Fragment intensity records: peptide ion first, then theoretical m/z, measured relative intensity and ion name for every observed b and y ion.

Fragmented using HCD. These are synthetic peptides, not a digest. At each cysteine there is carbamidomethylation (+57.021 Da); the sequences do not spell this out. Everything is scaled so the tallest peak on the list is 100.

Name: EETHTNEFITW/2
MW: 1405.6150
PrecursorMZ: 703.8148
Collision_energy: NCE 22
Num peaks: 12
205.097 44 y_1
306.145 100 y_2
419.229 4 y_3
494.704 6 b_8^2+
551.246 7 b_9^2+
566.297 2 y_4
601.770 29 b_10^2+
841.332 9 b_7
988.401 26 b_8
1101.485 83 b_9
1148.537 2 y_9
1202.532 32 b_10

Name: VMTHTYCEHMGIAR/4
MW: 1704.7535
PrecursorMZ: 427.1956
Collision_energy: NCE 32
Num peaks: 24
175.119 24 y_1
231.116 3 b_2
246.156 13 y_2
274.155 1 y_5^2+
342.684 25 y_6^2+
359.240 7 y_3
407.205 4 y_7^2+
416.262 100 y_4
447.186 3 b_7^2+
458.873 60 y_11^3+
487.221 40 y_8^2+
492.555 22 y_12^3+
536.236 18 y_13^3+
547.302 94 y_5
568.752 31 y_9^2+
619.276 64 y_10^2+
684.361 33 y_6
687.806 20 y_11^2+
738.330 7 y_12^2+
813.404 19 y_7
973.434 24 y_8
1022.407 1 b_8
1136.498 10 y_9
1237.545 6 y_10

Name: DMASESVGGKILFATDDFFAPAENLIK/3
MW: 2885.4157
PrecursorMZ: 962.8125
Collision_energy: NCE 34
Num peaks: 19
147.113 23 y_1
187.144 4 y_3^2+
244.166 10 y_4^2+
247.075 44 b_2
260.197 9 y_2
318.112 27 b_3
392.732 11 y_7^2+
405.144 13 b_4
487.324 20 y_4
784.456 100 y_7
855.493 58 y_8
963.006 15 y_17^2+
1002.562 29 y_9
1075.509 17 b_11
1149.630 10 y_10
1188.593 15 b_12
1264.657 14 y_11
1335.661 6 b_13
1379.684 8 y_12

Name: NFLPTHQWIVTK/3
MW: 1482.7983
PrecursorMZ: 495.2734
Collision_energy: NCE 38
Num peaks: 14
147.113 66 y_1
248.160 100 y_2
262.119 25 b_2
347.229 43 y_3
375.203 17 b_3
456.259 53 y_7^2+
460.313 19 y_4
506.782 23 y_8^2+
555.309 41 y_9^2+
611.851 7 y_10^2+
646.392 31 y_5
774.451 34 y_6
911.510 28 y_7
1012.557 12 y_8

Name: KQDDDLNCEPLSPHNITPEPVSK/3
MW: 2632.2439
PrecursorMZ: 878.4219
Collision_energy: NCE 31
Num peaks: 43
147.113 22 y_1
234.145 85 y_2
257.161 7 b_2
333.213 7 y_3
415.188 2 b_7^2+
430.266 100 y_4
487.215 17 b_4
495.203 6 b_8^2+
559.725 5 b_9^2+
561.301 31 y_10^2+
602.242 15 b_5
608.251 4 b_10^2+
609.828 36 y_11^2+
653.344 12 y_12^2+
656.361 49 y_6
664.793 4 b_11^2+
715.326 19 b_6
756.835 5 b_13^2+
757.409 36 y_7
758.412 50 y_14^2+
825.365 9 b_14^2+
829.369 16 b_7
870.493 14 y_8
882.386 24 b_15^2+
902.949 6 y_16^2+
938.928 14 b_16^2+
959.970 8 y_17^2+
984.536 29 y_9
989.452 43 b_17^2+
1016.512 5 y_18^2+
1074.026 5 y_19^2+
1102.500 31 b_19^2+
1118.442 40 b_9
1121.595 11 y_10
1131.539 5 y_20^2+
1189.052 5 y_21^2+
1200.560 13 b_21^2+
1218.648 28 y_11
1253.082 4 y_22^2+
1305.680 10 y_12
1328.579 11 b_11
1415.611 21 b_12
1515.817 16 y_14

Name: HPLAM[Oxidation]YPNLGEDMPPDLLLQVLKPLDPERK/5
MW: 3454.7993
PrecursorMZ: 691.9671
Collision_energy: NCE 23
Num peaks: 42
147.113 1 y_1
235.119 2 b_2
265.158 6 y_4^2+
283.641 2 b_5^2+
348.203 1 b_3
365.173 2 b_6^2+
413.699 2 b_7^2+
419.240 1 b_4
427.740 2 y_7^2+
470.721 13 b_8^2+
479.293 2 y_12^3+
491.788 2 y_8^2+
516.987 1 y_13^3+
527.263 22 b_9^2+
529.309 5 y_4
548.330 3 y_9^2+
555.774 7 b_10^2+
566.276 8 b_5
597.864 4 y_10^2+
620.295 5 b_11^2+
625.375 4 y_16^3+
644.336 1 y_5
657.726 100 y_17^3+
661.893 8 y_11^2+
677.808 13 b_12^2+
718.435 6 y_12^2+
729.339 20 b_6
739.749 3 y_19^3+
743.329 2 b_13^2+
774.977 2 y_13^2+
782.763 2 y_20^3+
801.770 5 y_21^3+
831.519 1 y_14^2+
839.465 3 y_22^3+
854.473 4 y_7
909.830 2 y_24^3+
937.559 11 y_16^2+
940.435 13 b_8
986.086 21 y_17^2+
1053.519 3 b_9
1109.119 2 y_19^2+
1354.610 1 b_12

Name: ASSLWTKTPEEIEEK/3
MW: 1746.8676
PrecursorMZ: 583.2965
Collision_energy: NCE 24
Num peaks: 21
147.113 16 y_1
159.076 24 b_2
246.108 6 b_3
276.155 4 y_2
359.193 9 b_4
437.214 22 y_7^2+
487.737 5 y_8^2+
518.282 8 y_4
545.272 10 b_5
551.785 16 y_9^2+
602.309 38 y_10^2+
646.320 7 b_6
647.325 11 y_5
672.346 6 b_12^2+
695.348 100 y_11^2+
751.891 19 y_12^2+
795.406 41 y_13^2+
838.923 15 y_14^2+
873.420 18 y_7
875.462 10 b_8
974.468 9 y_8

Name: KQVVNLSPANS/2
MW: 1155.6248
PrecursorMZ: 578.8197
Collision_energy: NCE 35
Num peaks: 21
106.050 9 y_1
220.093 68 y_2
257.161 9 b_2
285.174 3 b_5^2+
291.130 9 y_3
341.716 3 b_6^2+
356.229 23 b_3
385.232 10 b_7^2+
388.183 100 y_4
433.758 3 b_8^2+
455.298 25 b_4
469.277 1 b_9^2+
475.215 16 y_5
569.341 17 b_5
588.299 1 y_6
682.425 26 b_6
702.342 1 y_7
769.457 52 b_7
866.509 2 b_8
937.547 20 b_9
1051.589 1 b_10

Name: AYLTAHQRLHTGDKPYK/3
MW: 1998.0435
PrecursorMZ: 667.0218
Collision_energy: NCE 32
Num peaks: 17
147.113 37 y_1
235.108 65 b_2
310.176 14 y_2
348.192 13 b_3
407.229 63 y_3
535.324 38 y_4
596.323 9 b_10^2+
671.865 12 y_11^2+
707.372 10 y_6
732.871 22 b_13^2+
740.394 51 y_12^2+
775.913 33 y_13^2+
796.918 23 b_14^2+
808.420 18 y_7
826.437 100 y_14^2+
882.979 85 y_15^2+
945.479 12 y_8

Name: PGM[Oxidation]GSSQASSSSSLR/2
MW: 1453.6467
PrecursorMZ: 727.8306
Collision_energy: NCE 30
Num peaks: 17
155.081 28 b_2
175.119 29 y_1
302.117 45 b_3
359.138 18 b_4
375.235 14 y_3
446.170 27 b_5
549.299 20 y_5
636.331 49 y_6
661.261 19 b_7
679.304 20 y_14^2+
723.363 95 y_7
732.298 17 b_8
794.400 100 y_8
922.459 48 y_9
1009.491 70 y_10
1096.523 38 y_11
1153.544 82 y_12

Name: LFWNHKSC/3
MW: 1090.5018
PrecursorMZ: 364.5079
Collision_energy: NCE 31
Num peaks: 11
179.048 100 y_1
261.160 2 b_2
266.081 37 y_2
266.121 12 y_4^2+
323.142 19 y_5^2+
394.175 86 y_3
416.182 45 y_6^2+
489.716 29 y_7^2+
531.234 65 y_4
645.277 86 y_5
831.357 17 y_6

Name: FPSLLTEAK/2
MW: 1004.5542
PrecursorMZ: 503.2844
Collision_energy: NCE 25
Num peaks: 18
147.113 3 y_1
218.150 13 y_2
245.128 16 b_2
281.166 1 y_5^2+
332.160 3 b_3
337.708 1 y_6^2+
347.193 1 y_3
381.224 1 y_7^2+
429.750 100 y_8^2+
445.245 2 b_4
448.240 6 y_4
558.329 2 b_5
561.324 11 y_5
659.376 1 b_6
674.408 7 y_6
761.440 42 y_7
788.419 4 b_7
858.493 16 y_8